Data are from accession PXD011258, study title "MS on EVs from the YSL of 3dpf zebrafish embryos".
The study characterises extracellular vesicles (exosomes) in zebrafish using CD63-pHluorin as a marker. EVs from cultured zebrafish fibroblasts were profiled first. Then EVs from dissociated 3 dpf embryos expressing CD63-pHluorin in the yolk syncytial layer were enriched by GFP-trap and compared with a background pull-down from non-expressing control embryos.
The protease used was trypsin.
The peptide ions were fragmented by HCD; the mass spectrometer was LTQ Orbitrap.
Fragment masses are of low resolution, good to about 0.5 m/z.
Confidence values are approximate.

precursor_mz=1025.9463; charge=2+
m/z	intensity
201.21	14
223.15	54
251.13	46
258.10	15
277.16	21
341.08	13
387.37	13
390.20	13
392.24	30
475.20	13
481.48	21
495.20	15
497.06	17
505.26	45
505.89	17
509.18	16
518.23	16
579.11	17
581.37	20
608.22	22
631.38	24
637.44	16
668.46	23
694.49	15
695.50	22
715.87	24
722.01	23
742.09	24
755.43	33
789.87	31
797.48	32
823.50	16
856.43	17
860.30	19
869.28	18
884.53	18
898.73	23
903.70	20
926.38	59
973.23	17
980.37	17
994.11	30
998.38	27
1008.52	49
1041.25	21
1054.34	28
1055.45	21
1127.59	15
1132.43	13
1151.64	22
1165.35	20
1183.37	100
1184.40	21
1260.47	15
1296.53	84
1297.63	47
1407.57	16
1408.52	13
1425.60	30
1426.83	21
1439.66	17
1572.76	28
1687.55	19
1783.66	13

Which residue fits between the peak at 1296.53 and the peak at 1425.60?
A difference of 129.07 is observed; it matches glutamate (E), residue mass 129.04.

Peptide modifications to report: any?
No.

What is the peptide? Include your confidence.
SYIDFEIEQEEYDNTR
Confidence: firm

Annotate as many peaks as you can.
y_9 1183.37, y_10 1296.53, y_7 926.38, a_2 223.15, y_10 isotope 1297.63, b_2 251.13, y_4 505.26, b_6 755.43, y_6 797.48, y_11 1425.60, y_12 1572.76, y_8 1054.34, y_5 668.46, b_5-H2O 608.22, y_8 isotope 1055.45, y_9 isotope 1184.40, y_13 1687.55, y_11-H2O 1407.57, y_2-H2O 258.10, y_11-H2O isotope 1408.52, y_3 390.20

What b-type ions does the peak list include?
b2 and b6.

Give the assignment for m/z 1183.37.
m/z 1183.37 is labelled y_9, which refers to the last 9 residues (EQEEYDNTR), charge 1+.

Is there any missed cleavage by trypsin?
No missed cleavages.

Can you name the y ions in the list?
y3, y4, y5, y6, y7, y8, y9, y10, y11, y12 and y13.